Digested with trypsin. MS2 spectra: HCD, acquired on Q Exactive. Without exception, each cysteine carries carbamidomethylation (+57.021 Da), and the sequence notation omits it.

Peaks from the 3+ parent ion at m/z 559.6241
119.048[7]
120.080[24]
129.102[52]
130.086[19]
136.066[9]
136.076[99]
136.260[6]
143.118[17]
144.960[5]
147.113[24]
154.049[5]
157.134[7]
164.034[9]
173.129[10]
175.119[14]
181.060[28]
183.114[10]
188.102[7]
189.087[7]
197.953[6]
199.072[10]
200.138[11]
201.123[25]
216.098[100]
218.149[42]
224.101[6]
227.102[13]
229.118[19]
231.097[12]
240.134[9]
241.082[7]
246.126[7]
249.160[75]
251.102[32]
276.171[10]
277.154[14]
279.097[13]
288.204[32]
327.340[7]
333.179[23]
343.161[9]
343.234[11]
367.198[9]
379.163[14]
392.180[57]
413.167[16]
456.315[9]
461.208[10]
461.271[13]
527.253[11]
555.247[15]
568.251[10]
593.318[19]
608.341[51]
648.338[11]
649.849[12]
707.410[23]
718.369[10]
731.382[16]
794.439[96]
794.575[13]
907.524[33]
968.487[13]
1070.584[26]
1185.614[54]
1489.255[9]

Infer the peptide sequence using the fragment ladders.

The 3+ precursor at m/z 559.6241 corresponds to a neutral mass of 1675.850 Da.

y ladder, read from the C-terminal end, beginning with water plus a proton (19.018):
y1 147.113: +128.095 = K
y2 218.149: +71.036 = A
y3 333.179: +115.030 = D
y4 461.271: +128.092 = K
y5 608.341: +147.070 = F
y6 707.410: +99.069 = V
y7 794.439: +87.029 = S
y8 907.524: +113.085 = L/I
y9 1070.584: +163.060 = Y
y10 1185.614: +115.030 = D
Final y -> MH+: 491.24 = a gap (residues unknown)

b ladder (N-terminus first), start = proton (1.007):
b2 216.098: +215.091 = a gap that could be N + T, or Q + S
b3 379.163: +163.065 = Y

Between the cleavages of b 379.163 and y 1185.614, by the precursor mass: 113.09 = L/I

So far the sequence reads <215.091>YLDYLSVFKDAK, with masses in place of the unread parts. Any L could be I.

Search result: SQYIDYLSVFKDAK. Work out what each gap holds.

The gap of 215.091 is SQ, calculated 215.091.
Calculated mass 1675.846 Da; observed 1675.850 Da.

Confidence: 0.99
Fragment assignments:
147.113  y1
218.149  y2
333.179  y3
461.271  y4
608.341  y5
707.410  y6
794.439  y7
907.524  y8
1070.584  y9
1185.614  y10
593.318  y10++
649.849  y11++
731.382  y12++
216.098  b2
379.163  b3
129.102  y1-H2O
130.086  y1-NH3
200.138  y2-H2O
201.123  y2-NH3
199.072  b2-NH3
188.102  a2
229.118  int. ID
249.160  int. YI-CO
251.102  int. DY-CO
276.171  int. FK
277.154  int. YI
279.097  int. DY
392.180  int. YID
555.247  int. YIDY
120.080  F immonium
136.076  Y immonium